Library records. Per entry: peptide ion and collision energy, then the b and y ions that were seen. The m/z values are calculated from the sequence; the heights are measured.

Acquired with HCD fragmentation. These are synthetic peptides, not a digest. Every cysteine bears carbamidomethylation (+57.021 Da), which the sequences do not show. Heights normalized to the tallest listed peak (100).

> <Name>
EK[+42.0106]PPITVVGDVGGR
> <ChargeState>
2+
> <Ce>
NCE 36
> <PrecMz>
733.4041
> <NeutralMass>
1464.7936
MZ	Relative	assignment
175.119	3	y1
289.162	3	y3
300.155	16	b2
388.230	42	y4
397.208	4	b3
503.257	2	y5
535.304	13	y11^2
560.279	24	y6
583.830	100	y12^2
659.347	30	y7
758.416	21	y8
859.463	62	y9
972.547	19	y10
1069.600	51	y11
1166.653	85	y12

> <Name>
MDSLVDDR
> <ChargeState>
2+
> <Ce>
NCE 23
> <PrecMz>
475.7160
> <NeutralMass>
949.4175
MZ	Relative	assignment
175.119	4	y1
247.075	56	b2
290.146	18	y2
334.107	22	b3
352.682	3	y6^2
405.173	30	y3
447.191	8	b4
504.241	70	y4
546.259	5	b5
617.325	22	y5
704.357	100	y6
819.384	64	y7

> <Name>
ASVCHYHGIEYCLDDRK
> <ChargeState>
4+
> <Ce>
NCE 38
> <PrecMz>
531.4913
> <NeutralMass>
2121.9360
MZ	Relative	assignment
147.113	7	y1
152.111	6	y2^2
159.076	23	b2
209.624	9	y3^2
267.138	2	y4^2
303.214	51	y2
323.680	4	y5^2
403.695	13	y6^2
418.241	100	y3
428.182	6	b7^2
456.693	25	b8^2
485.227	16	y7^2
513.235	12	b9^2
533.268	83	y4
549.748	2	y8^2
555.234	2	b5
569.241	5	b14^3
577.756	37	b10^2
622.607	5	y14^3
634.801	2	y10^2
646.352	70	y5
659.288	6	b11^2
703.330	15	y11^2
718.298	4	b6
784.862	6	y12^2
806.383	60	y6
853.391	4	y13^2
855.357	5	b7
912.378	7	b8
933.406	7	y14^2
969.446	41	y7
1025.462	4	b9
1098.488	25	y8
1154.505	6	b10
1211.573	4	y9
1268.594	15	y10
1405.653	6	y11

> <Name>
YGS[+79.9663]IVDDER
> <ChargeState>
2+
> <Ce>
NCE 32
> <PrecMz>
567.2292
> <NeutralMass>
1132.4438
MZ	Relative	assignment
175.119	10	y1
221.092	16	b2
304.162	50	y2
317.146	3	y5^2
388.090	9	b3
419.188	16	y3
534.215	45	y4
633.284	100	y5
746.368	18	y6
913.366	4	y7
970.388	3	y8

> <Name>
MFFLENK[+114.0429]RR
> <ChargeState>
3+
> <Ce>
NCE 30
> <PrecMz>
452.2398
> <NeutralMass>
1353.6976
MZ	Relative	assignment
175.119	3	y1
279.116	4	b2
344.204	7	y4^2
408.725	3	y5^2
465.267	16	y6^2
538.802	100	y7^2
612.336	87	y8^2